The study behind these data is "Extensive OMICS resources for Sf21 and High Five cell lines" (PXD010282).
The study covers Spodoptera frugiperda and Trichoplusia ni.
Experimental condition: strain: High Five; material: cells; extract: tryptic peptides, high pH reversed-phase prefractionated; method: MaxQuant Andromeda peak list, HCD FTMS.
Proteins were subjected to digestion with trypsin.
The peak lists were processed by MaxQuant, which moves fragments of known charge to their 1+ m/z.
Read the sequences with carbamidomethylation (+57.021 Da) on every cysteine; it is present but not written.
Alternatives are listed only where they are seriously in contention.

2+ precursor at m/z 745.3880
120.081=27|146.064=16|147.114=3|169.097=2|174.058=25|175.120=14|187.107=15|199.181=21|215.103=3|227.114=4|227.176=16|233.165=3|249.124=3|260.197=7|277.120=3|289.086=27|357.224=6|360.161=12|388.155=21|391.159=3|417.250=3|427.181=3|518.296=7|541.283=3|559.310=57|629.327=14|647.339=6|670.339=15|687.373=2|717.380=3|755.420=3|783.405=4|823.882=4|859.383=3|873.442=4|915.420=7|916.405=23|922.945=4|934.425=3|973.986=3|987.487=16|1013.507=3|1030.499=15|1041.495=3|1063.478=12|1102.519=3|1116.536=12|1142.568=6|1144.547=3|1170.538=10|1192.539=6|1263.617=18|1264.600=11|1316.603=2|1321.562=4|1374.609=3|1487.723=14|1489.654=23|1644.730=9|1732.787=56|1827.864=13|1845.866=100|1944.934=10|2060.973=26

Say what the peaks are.
147.114 is y1 +K, 260.197 is y2 +L, 559.310 is y5 +PSD, 687.373 is y6 +Q, 873.442 is y7 +W, 987.487 is y8 +N, 1116.536 is y9 +E, 1263.617 is y10 +F, 227.176 is b2 +IL, 670.339 is y6-17, 199.181 is a2, 391.159 is int. FEN, 120.081 is imm F

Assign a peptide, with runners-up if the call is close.
* ILFENWQPSDLK: 0.99

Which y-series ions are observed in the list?
y1, y2, y5, y6, y7, y8, y9 and y10.

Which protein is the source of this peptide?
Chitinase domain-containing protein 1 (LOC113505597, A0A7E5WTL3, Trichoplusia ni), residues 150 to 161.